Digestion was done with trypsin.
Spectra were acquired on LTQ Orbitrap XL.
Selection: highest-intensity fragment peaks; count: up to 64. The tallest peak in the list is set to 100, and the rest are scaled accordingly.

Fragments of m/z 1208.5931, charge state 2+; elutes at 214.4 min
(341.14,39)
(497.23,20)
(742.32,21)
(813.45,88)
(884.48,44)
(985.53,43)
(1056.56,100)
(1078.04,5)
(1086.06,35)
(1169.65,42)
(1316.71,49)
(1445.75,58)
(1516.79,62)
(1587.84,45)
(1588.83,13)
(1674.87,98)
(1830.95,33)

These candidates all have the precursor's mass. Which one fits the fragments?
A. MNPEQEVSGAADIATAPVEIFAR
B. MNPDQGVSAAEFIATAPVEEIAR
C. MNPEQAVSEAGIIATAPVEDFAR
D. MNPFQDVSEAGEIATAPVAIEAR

Best fit: B
For the b and y ions, the match counts are 2 for A, 13 for B, 1 for C and 1 for D.

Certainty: near certain
Fragment matches: 813.45 is y7; 884.48 is y8 +A; 985.53 is y9 +T; 1056.56 is y10 +A; 1169.65 is y11 +I; 1316.71 is y12 +F; 1445.75 is y13 +E; 1516.79 is y14 +A; 1587.84 is y15 +A; 1674.87 is y16 +S; 1830.95 is y18 +GV; 1086.06 is y21^2+ +PDQ; 742.32 is b7; 341.14 is internal PDQ; 497.23 is internal PDQGV